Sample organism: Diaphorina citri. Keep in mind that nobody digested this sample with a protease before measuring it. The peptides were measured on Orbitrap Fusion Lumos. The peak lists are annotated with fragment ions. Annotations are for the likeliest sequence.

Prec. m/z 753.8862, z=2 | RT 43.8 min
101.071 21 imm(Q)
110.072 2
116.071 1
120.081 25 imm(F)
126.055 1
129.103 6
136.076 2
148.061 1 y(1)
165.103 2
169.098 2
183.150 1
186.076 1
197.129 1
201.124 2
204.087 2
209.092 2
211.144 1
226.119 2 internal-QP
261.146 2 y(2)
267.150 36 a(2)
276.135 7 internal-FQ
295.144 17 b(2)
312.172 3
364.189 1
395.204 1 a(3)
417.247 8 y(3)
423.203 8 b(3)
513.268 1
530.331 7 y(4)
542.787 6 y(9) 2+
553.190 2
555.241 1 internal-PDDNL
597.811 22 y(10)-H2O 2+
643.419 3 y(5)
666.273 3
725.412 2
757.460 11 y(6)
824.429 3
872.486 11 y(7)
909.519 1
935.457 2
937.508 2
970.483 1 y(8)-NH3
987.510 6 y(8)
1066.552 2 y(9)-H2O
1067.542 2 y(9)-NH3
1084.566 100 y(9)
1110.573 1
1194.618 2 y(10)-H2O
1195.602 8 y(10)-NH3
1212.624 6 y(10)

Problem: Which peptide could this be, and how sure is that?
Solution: FFQPDDNLLRLE, 99%

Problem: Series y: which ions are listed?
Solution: y1, y2, y3, y4, y5, y6, y7, y8, y9 and y10.